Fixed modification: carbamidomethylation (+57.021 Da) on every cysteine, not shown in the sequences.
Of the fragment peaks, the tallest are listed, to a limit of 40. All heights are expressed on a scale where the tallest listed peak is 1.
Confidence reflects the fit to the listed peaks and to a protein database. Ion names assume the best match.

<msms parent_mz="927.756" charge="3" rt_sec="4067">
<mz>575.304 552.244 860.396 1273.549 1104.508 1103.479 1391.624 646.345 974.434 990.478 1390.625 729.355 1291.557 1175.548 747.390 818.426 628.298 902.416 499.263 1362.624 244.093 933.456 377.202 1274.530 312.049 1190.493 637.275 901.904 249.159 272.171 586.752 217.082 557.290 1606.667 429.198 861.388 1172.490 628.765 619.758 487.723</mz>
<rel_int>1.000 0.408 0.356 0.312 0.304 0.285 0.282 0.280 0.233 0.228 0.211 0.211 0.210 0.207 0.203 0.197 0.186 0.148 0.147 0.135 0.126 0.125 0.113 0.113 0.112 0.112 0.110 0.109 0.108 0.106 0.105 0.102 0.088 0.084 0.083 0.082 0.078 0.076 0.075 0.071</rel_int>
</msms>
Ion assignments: 377.202 y3 +TEK | 575.304 y5 +PT | 646.345 y6 +A | 747.390 y7 +T | 818.426 y8 +A | 933.456 y9 +D | 990.478 y10 +G | 1104.508 y11 +N | 1175.548 y12 +A | 1391.624 y14 +SE | 499.263 b4 | 628.298 b5 +E | 729.355 b6 +T | 860.396 b7 +M | 974.434 b8 +N | 487.723 b8^2 | 1103.479 b9 +E | 552.244 b9^2 | 1190.493 b10 +S | 1291.557 b11 +T | 1390.625 b12 +V | 557.290 y5-H2O | 1172.490 b10-H2O | 586.752 b10-H2O^2 | 1273.549 b11-H2O | 1274.530 b11-NH3 | 637.275 b11-H2O^2 | 1362.624 a12 | 217.082 int. ES | 244.093 int. NE | 429.198 int. PTTE
Best candidate: RNLDETMNESTVSEANGDATAPTTEK [99%]
Chemical formula: C110H181N33O49S; Matched intensity: 88%; Backbone bonds with an ion: 18 of 25; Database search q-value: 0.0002; From protein: Putative H/ACA ribonucleoprotein complex subunit 2-like protein (Y48A6B.3, Q9XXD4); Protein positions: 4-29; Neutral mass: 2780.246 Da

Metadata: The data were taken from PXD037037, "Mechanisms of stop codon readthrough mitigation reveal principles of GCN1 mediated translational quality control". Organisms in this study: Caenorhabditis elegans and Homo sapiens. Proteins were proteolysed with trypsin. MS2 spectra: HCD, acquired on Q Exactive HF.